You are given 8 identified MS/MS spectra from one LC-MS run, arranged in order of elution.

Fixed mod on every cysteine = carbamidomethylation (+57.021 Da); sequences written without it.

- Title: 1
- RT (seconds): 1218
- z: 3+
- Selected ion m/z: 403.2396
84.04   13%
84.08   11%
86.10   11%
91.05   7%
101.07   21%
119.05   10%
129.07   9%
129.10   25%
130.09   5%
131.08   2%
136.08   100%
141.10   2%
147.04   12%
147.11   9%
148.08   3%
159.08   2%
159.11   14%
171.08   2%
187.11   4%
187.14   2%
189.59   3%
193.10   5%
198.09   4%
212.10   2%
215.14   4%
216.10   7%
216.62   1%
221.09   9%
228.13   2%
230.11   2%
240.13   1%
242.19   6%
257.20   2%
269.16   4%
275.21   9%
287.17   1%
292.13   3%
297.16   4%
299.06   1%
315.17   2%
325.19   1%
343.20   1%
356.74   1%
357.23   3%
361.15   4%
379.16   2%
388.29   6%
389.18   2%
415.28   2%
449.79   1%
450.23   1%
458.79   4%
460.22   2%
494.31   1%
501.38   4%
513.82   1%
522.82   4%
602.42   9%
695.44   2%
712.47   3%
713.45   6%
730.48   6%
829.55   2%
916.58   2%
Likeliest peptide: YGASVQTLLKK (99%)
Matched peaks:
84.04	immonium Q-NH3
84.08	immonium K-NH3
86.10	immonium L/I
101.07	immonium Q
129.07	int GA
129.10	y1-H2O
130.09	y1-NH3
131.08	int AS-CO
136.08	immonium Y
147.11	y1
159.08	int AS
159.11	int SV-CO
187.11	int SV
187.14	int TL-CO
193.10	a2
198.09	int GAS-H2O
212.10	int QT-H2O
215.14	int TL
216.10	int GAS
221.09	b2
228.13	int VQ
230.11	int QT
242.19	int LK
257.20	y2-H2O
275.21	y2
292.13	b3
297.16	int SVQ-H2O
315.17	int SVQ
325.19	int QTL-H2O
343.20	int QTL
356.74	y6-H2O 2+
357.23	y6-NH3 2+
361.15	b4-H2O
379.16	b4
388.29	y3
415.28	y7 2+
449.79	y8-H2O 2+
458.79	y8 2+
460.22	b5-H2O
494.31	y9 2+
501.38	y4
513.82	y10-H2O 2+
522.82	y10 2+
602.42	y5
712.47	y6-H2O
713.45	y6-NH3
730.48	y6
829.55	y7
916.58	y8

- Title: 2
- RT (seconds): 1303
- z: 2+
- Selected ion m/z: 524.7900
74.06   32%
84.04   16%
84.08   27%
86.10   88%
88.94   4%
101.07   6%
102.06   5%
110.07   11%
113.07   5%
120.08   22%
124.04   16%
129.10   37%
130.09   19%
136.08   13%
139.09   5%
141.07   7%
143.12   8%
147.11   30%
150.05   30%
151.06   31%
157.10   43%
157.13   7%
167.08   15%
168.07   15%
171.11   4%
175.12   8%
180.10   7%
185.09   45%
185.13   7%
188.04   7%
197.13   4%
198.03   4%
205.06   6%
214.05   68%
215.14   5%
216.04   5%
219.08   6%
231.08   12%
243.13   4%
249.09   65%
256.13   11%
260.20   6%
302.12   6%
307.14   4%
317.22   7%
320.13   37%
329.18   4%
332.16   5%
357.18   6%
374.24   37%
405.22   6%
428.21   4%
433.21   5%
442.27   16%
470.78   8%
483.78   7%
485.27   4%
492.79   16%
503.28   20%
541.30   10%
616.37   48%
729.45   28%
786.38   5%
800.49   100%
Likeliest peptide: TM[Oxidation]AILEGGIK (99%)
Matched peaks:
74.06	a1
84.04	immonium E-H2O
84.08	immonium K-NH3
86.10	immonium L/I
102.06	immonium E
129.10	y1-H2O
130.09	y1-NH3
143.12	int GI-CO
147.11	y1
157.13	int AI-CO
171.11	int GI
185.09	b2-CH4SO
185.13	int AI
215.14	int LE-CO
219.08	int M[Oxidation]A
231.08	b2-H2O
243.13	int LE
249.09	b2
256.13	b3-CH4SO
260.20	y2
302.12	b3-H2O
317.22	y3
320.13	b3
332.16	int M[Oxidation]AI
357.18	int LEGG
374.24	y4
405.22	a4
433.21	b4
485.27	y5-H2O
492.79	precursor-CH4SO 2+
503.28	y5
616.37	y6
729.45	y7
800.49	y8

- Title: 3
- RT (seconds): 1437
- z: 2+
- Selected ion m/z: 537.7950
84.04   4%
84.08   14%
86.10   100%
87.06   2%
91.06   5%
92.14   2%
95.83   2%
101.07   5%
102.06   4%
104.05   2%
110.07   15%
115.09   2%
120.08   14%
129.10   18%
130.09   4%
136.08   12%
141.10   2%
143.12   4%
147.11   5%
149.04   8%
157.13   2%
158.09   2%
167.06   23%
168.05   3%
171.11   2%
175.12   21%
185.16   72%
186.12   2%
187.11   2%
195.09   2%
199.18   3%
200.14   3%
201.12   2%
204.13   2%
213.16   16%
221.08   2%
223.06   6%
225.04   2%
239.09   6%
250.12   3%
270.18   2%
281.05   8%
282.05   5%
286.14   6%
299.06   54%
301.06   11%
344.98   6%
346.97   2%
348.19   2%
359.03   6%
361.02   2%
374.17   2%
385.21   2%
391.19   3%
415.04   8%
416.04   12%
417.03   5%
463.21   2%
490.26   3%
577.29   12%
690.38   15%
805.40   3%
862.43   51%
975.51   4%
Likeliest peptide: VIGDLSVTDR (99%)
Matched peaks:
86.10	immonium L/I
143.12	int IG-CO
158.09	y1-NH3
171.11	int IG
175.12	y1
185.16	a2
187.11	int SV
201.12	int LS
213.16	b2
270.18	b3
286.14	int IGD
374.17	y3-NH3
385.21	b4
391.19	y3
490.26	y4
577.29	y5
690.38	y6
805.40	y7
862.43	y8
975.51	y9

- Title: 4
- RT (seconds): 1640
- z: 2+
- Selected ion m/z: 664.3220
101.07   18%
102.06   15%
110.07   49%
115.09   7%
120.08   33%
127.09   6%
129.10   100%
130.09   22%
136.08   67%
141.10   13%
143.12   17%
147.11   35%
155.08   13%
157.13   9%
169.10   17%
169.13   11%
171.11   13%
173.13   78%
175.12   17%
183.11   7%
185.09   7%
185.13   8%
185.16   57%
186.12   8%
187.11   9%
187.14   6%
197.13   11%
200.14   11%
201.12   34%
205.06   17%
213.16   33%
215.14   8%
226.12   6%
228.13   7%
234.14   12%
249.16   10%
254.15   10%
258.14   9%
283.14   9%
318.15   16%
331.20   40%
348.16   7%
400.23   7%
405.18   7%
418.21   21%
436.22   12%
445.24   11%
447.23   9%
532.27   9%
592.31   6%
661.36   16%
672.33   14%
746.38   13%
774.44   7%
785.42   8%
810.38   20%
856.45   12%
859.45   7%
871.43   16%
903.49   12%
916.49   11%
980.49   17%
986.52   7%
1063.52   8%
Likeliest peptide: SIM[Oxidation]GIM[Oxidation]AFNPSK (99%)
Matched peaks:
120.08	immonium F
129.10	y1-H2O
130.09	y1-NH3
147.11	y1
173.13	a2
183.11	b2-H2O
201.12	b2
234.14	y2
318.15	int IM[Oxidation]G
331.20	y3
348.16	b3
405.18	b4
445.24	y4
592.31	y5
746.38	y7-CH4SO
810.38	y7
916.49	y9-CH4SO
980.49	y9
1063.52	y10-CH4SO

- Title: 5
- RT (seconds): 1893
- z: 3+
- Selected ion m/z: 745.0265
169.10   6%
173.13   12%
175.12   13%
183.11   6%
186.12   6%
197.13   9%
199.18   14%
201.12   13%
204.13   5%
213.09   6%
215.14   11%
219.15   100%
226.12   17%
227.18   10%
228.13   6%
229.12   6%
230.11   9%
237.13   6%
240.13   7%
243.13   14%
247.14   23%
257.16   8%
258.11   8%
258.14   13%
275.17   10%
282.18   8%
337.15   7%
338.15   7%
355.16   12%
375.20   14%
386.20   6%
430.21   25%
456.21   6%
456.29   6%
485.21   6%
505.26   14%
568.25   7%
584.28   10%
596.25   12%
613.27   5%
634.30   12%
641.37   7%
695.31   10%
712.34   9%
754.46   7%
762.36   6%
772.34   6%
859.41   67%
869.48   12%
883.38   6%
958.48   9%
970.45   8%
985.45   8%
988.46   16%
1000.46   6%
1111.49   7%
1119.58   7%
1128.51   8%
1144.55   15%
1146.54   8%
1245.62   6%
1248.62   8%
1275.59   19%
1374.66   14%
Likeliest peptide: FVQFAEHVMGVEPQETEQK (99%)
Matched peaks:
201.12	int VE-CO
219.15	a2
226.12	int PQ
228.13	int VQ
229.12	int VE
230.11	int QE-CO
237.13	int HV
247.14	b2
257.16	y2-H2O
258.11	int QE
258.14	y2-NH3
275.17	y2
337.15	int EPQ-H2O
338.15	int AEH
355.16	int EPQ
375.20	b3
386.20	y3-H2O
430.21	b7 2+
456.21	int PQET
485.21	int FAEH
505.26	y4
634.30	y5
762.36	y6
859.41	b7
958.48	b8
970.45	y8-H2O
985.45	y17-NH3 2+
988.46	y8
1144.55	y10
1146.54	b10
1245.62	b11
1275.59	y11
1374.66	b12

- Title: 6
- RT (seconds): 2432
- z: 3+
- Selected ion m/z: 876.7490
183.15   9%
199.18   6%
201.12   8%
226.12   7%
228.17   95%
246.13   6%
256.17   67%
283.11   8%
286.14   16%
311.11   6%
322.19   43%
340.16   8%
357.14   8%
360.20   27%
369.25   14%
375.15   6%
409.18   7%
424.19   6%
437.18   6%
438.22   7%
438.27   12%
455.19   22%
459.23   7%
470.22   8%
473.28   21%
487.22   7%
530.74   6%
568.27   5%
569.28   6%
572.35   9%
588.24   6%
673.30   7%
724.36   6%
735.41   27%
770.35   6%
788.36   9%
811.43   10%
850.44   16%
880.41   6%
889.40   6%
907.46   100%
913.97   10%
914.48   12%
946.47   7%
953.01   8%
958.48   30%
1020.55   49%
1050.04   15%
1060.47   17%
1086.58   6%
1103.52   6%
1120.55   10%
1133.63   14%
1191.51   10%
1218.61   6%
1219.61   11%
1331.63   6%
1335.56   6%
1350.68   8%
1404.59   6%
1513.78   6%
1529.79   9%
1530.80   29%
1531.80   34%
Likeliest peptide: TGEYHSLTGNMSGCLIGDYVIGQR (99%)
Matched peaks:
286.14	int IGD
360.20	y3
473.28	y4
530.74	b10 2+
572.35	y5
588.24	b5
735.41	y6
770.35	b7-H2O
788.36	b7
850.44	y7
889.40	b8
907.46	y8
1020.55	y9
1060.47	b10
1133.63	y10
1191.51	b11
1335.56	b13
1350.68	y12

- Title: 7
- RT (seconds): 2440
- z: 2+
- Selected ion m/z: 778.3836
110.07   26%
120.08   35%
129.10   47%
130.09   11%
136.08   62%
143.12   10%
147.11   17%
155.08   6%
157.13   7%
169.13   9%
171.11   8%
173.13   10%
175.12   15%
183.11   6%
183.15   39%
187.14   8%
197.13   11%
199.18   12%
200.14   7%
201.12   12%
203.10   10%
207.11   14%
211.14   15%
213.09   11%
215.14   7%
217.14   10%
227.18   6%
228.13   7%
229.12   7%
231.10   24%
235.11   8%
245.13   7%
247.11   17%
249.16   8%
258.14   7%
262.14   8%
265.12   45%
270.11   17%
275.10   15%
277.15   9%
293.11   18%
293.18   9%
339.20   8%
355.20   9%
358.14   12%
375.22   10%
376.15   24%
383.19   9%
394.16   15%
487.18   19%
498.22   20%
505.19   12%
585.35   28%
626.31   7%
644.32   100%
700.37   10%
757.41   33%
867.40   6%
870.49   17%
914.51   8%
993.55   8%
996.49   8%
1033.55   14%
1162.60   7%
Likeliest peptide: EYTEYILPGDLDK (99%)
Matched peaks:
129.10	y1-H2O
130.09	y1-NH3
136.08	immonium Y
147.11	y1
155.08	int PG
183.15	int LP-CO
199.18	int IL-CO
201.12	int DL-CO
203.10	int TE-CO
211.14	int LP
213.09	int TE-H2O
227.18	int IL
229.12	int DL
231.10	int TE
249.16	int YI-CO
262.14	y2
265.12	a2
270.11	int PGD
275.10	b2-H2O
277.15	int YI
293.11	b2
375.22	y3
376.15	b3-H2O
383.19	int LPGD
394.16	b3
498.22	int PGDLD
505.19	b4-H2O
626.31	y6-H2O
644.32	y6
757.41	y7
870.49	y8
1033.55	y9
1162.60	y10

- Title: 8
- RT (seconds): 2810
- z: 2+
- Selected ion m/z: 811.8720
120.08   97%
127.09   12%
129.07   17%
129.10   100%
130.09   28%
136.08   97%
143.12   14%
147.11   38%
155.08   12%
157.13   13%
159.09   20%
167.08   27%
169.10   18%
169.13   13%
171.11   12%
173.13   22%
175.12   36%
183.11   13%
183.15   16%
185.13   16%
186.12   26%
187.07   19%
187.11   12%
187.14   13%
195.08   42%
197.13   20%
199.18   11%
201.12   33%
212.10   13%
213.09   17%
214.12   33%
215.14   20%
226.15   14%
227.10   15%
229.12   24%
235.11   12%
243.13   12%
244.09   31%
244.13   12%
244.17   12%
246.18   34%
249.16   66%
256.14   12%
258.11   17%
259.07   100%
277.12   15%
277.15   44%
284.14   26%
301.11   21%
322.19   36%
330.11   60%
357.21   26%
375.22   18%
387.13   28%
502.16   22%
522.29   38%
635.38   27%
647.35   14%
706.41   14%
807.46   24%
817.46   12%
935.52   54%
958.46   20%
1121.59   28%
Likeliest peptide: [Gln->pyro-Glu]-QM[Oxidation]AGDGEGATALFEVK (99%)
Matched peaks:
120.08	immonium F
129.10	y1-H2O
130.09	y1-NH3
147.11	y1
195.08	b2-CH4SO
244.09	int AGD
244.13	int ATA
246.18	y2
258.11	int EGA
259.07	b2
301.11	int AGDG
330.11	b3
357.21	y3-H2O
375.22	y3
387.13	b4
502.16	b5
522.29	y4
635.38	y5
706.41	y6
807.46	y7
935.52	y9
1121.59	y11

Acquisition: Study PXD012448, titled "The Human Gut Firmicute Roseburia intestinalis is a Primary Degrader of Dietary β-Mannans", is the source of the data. The sample under study is from Roseburia intestinalis L1-82. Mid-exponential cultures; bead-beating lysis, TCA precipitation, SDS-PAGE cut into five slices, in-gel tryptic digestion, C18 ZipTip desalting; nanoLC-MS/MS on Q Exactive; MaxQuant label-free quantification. Sample conditions: strain: L1-82; genome: PRJNA30005; medium: YCFA with 0.5% glucose; time: mid-exponential phase. Protein digestion was performed with trypsin. Instrument: Q Exactive; fragmentation: HCD.